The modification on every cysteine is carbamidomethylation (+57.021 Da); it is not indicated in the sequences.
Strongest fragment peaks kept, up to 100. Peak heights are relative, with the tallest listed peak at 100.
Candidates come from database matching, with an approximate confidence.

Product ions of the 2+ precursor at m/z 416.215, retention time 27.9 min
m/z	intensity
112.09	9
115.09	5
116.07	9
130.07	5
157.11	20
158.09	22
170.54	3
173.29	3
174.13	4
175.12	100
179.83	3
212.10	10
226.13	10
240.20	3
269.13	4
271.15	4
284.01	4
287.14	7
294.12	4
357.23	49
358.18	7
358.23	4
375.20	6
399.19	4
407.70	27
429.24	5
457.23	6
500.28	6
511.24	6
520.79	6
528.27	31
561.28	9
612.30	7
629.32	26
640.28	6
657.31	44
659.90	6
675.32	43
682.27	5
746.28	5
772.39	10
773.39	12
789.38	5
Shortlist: {"RNWAER": "98%"}
Modified residues: none
Share of listed intensity explained: 68%
Organism: Homo sapiens
Observed mass: 830.415 Da
Residues the ladder does not order: none
Fragment matches:
112.09 Imm-R-NH3
157.11 y1-H2O
158.09 y1-NH3
175.12 y1
271.15 b2
287.14 y2-NH3
358.18 y3-NH3
375.20 y3
407.70 p-NH3++
429.24 a3
457.23 b3
500.28 a4
511.24 b4-NH3
528.27 b4
561.28 y4
629.32 a5
640.28 b5-NH3
657.31 b5
675.32 y5

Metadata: Taxonomy: Homo sapiens. Peptides were generated by digestion with trypsin. The spectra were recorded with HCD fragmentation.